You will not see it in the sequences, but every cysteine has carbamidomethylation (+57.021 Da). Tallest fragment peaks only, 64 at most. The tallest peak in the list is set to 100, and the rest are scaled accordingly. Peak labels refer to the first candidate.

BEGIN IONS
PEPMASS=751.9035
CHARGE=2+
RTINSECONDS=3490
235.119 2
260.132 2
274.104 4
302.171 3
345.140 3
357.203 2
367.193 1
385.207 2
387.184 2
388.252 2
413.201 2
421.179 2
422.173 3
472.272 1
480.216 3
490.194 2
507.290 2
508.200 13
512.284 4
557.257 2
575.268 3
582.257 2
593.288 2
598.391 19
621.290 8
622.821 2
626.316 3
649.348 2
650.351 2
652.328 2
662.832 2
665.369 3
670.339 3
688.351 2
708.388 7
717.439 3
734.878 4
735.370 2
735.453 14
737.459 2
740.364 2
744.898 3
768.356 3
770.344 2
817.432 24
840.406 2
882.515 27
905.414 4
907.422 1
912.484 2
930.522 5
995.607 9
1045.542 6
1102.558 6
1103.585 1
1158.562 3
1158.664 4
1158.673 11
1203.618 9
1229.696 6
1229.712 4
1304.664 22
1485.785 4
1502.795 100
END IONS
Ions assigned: {"388.252": "y4", "598.391": "y6 +PI", "735.453": "y7 +H", "882.515": "y8 +F", "995.607": "y9 +I", "1158.664": "y10 +Y", "1229.696": "y11 +A", "708.388": "y13++ +GE", "274.104": "b3 +SGE", "345.140": "b4 +A", "508.200": "b5 +Y", "621.290": "b6 +I", "768.356": "b7 +F", "905.414": "b8 +H", "490.194": "b5-H2O", "593.288": "a6", "740.364": "a7", "1502.795": "precursor"}
Best hit: SGEAYIFHPIAVAK
Assignment confidence: 99%
Formula: C71H107N17O19
Theoretical neutral mass: 1501.7929 Da
Precursor mass error: -0.3 ppm
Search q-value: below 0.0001
Observed mass: 1501.792 Da

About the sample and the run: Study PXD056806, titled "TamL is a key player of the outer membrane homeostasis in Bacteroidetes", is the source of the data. Sampled organism(s): Flavobacterium johnsoniae. Conditions of this sample: medium: CYE medium. Proteins were cut into peptides with trypsin. Acquisition was done on timsTOF Pro.